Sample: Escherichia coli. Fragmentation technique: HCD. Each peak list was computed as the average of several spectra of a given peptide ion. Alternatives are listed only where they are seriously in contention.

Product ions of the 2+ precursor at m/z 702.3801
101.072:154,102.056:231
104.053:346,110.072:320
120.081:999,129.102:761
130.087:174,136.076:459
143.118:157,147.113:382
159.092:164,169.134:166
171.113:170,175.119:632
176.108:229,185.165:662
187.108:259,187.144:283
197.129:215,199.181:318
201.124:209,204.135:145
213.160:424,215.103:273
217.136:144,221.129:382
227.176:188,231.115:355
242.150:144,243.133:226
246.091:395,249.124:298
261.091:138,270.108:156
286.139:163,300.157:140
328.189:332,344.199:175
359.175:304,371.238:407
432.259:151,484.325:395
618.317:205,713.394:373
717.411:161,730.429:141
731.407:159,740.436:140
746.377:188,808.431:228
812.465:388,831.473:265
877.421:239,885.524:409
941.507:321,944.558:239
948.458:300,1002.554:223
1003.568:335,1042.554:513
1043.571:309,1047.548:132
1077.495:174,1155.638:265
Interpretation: FTLTEVNDLPVR
Reliability: 99%
Mods: none | Bonds covered: 8 of 11 | Protein's organism: Escherichia coli | Residues the ladder does not order: F1-T2, N7-D8, P10-V11
Peaks accounted for: 102.06 (immonium E), 120.08 (immonium F), 175.12 (y1), 221.13 (a2), 231.12 (b2-H2O), 249.12 (b2), 344.20 (b3-H2O), 371.24 (y3), 484.33 (y4), 713.39 (y6), 812.47 (y7), 941.51 (y8), 1042.55 (y9), 1043.57 (y9 isotope), 1155.64 (y10)